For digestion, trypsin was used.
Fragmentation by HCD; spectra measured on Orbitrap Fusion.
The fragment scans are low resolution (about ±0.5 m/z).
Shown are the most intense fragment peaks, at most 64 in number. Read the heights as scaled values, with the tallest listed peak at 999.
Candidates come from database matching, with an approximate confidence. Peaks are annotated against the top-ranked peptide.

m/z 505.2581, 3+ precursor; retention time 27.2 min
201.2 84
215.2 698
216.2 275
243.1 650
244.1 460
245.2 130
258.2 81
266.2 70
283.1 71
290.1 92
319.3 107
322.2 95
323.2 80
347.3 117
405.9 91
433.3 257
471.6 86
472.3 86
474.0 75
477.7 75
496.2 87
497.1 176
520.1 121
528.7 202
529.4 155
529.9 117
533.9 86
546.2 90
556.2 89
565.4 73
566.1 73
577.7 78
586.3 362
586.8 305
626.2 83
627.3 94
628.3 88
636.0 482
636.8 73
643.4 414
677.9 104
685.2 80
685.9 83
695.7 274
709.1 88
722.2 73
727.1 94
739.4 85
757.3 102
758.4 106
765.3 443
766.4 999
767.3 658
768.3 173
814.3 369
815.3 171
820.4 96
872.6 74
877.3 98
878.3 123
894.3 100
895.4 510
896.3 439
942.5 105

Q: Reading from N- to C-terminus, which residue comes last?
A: Lysine (K).

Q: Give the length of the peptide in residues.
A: Length: 15 residues.

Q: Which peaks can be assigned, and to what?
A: 319.3: y3; 433.3: y4; 546.2: y5; 643.4: y6; 322.2: y6(2+); 814.3: y8; 942.5: y9; 471.6: y9(2+); 528.7: y10(2+); 586.3: y11(2+); 636.0: y12(2+); 685.2: y13(2+); 739.4: b8-H2O or y7-H2O; 757.3: y7 or b8; 815.3: y8 13C

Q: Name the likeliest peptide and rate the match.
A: SGVVDNKGNPINGDK (firm, 99%)

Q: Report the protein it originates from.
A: phosphoglucomutase (alpha-D-glucose-1,6-bisphosphate-dependent) (AT9943_LOCUS5174, A0A7G2E3S3), residues 509 to 523 (other genes whose proteins hold it: 3).